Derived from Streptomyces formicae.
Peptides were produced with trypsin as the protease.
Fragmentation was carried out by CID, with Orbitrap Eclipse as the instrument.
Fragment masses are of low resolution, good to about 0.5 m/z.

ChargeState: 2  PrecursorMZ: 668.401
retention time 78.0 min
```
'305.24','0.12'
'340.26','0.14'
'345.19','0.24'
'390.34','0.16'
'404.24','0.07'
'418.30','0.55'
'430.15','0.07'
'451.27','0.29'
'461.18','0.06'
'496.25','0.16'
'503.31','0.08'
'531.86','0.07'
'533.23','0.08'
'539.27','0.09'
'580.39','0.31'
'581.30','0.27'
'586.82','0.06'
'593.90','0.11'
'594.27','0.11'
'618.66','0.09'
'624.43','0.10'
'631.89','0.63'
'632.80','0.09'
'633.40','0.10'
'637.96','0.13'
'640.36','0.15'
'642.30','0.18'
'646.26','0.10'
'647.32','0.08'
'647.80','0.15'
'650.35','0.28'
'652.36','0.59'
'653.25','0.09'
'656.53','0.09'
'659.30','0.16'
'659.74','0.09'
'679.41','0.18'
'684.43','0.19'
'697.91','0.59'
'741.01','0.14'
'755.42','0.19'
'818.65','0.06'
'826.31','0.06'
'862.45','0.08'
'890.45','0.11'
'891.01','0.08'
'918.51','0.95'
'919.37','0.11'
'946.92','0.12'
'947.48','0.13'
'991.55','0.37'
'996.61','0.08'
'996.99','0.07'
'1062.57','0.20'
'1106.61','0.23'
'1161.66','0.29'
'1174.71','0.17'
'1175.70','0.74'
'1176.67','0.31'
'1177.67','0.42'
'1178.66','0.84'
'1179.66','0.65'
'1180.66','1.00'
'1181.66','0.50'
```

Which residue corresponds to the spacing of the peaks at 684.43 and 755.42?
The peaks are 70.99 apart, matching alanine (A) with residue mass 71.04.

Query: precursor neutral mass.
A neutral mass of 1334.787 Da follows from (m/z − 1.00728) × 2.

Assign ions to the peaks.
345.19  y3
390.34  a1
418.30  b1
581.30  b2
624.43  a3
652.36  b3
653.25  b3 isotope
659.30  precursor-18(2+)
684.43  y6
755.42  y7
862.45  b5
918.51  y8
919.37  y8 isotope
991.55  b6
1062.57  b7
1161.66  b8

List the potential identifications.
(+304.21)-LYAPLEAVR
Probability: 0.99